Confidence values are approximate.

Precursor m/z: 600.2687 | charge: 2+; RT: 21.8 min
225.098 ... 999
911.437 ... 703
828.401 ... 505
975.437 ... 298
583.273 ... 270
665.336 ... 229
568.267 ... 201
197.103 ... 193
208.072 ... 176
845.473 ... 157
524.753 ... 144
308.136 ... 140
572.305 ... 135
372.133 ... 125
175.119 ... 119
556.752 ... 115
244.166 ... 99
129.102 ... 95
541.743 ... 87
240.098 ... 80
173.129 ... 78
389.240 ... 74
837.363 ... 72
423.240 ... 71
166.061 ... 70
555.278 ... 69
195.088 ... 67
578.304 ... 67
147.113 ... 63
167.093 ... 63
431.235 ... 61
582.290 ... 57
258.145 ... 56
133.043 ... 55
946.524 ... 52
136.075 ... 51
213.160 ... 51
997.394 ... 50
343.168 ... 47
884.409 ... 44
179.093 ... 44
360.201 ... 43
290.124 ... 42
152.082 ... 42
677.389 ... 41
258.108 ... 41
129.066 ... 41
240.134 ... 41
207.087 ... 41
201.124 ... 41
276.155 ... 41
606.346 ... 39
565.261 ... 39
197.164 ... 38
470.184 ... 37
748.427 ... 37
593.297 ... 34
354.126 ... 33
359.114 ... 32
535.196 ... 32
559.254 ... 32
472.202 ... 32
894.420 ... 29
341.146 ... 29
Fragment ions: 175.119 (y1), 360.201 (y3), 431.235 (y4), 578.304 (y5), 665.336 (y6), 828.401 (y7), 975.437 (y8), 556.752 (y9 2+), 225.098 (b2), 372.133 (b3), 535.196 (b4), 911.437 (y8-CH4SO), 524.753 (y9-CH4SO 2+), 207.087 (b2-H2O), 308.136 (b3-CH4SO), 354.126 (b3-H2O), 197.103 (a2), 568.267 (precursor-CH4SO 2+), 129.066 (int. AG), 136.075 (Y immonium)
Match: SHM[Oxidation]YSFAGQR - 0.99
PTMs: oxidation on M3
Calculated monoisotopic mass: 1198.5189 Da
Precursor error: +3.3 ppm
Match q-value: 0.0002
Protein: B30.2/SPRY domain-containing protein (si:ch211-14a17.10, A0A8P4GA14)
Location: 1537-1546
Protein's organism: Dicentrarchus labrax
Order not shown by the fragments: G8-Q9

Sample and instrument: Origin (species): Dicentrarchus labrax. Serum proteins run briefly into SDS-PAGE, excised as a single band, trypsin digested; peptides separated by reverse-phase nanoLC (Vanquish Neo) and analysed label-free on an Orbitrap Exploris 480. Recorded for this sample: material: blood serum. The digest was prepared with trypsin. Tandem mass spectra were obtained on Orbitrap Exploris 480.